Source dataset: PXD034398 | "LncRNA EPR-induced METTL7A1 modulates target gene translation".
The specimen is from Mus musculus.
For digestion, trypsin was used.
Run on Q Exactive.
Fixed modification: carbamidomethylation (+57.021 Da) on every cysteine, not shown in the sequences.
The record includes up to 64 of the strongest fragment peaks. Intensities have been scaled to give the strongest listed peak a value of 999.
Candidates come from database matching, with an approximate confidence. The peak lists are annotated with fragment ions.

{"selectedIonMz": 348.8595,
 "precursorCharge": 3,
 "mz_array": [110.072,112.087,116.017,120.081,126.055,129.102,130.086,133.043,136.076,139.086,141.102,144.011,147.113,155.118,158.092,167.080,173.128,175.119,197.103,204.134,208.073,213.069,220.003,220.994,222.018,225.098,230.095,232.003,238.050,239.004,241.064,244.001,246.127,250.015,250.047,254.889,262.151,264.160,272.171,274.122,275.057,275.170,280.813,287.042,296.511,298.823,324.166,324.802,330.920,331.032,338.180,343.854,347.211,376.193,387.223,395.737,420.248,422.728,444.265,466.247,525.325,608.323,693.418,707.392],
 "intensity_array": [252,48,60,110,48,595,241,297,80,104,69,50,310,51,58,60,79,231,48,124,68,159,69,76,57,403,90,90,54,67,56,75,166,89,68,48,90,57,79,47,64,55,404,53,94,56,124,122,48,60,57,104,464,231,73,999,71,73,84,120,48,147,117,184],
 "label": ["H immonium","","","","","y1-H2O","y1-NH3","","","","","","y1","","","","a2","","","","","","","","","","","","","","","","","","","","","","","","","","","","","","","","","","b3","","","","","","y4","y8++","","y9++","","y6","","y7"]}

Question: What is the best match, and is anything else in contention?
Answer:
1. ISHVSTSSVK (0.99)

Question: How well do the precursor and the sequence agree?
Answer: Compared with the calculated m/z (348.8610), the error amounts to -4.3 ppm.

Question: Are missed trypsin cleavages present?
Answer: No.

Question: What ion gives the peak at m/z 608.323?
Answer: mz=608.323; ion=y6; description=the last 6 residues (STSSVK), charge 1+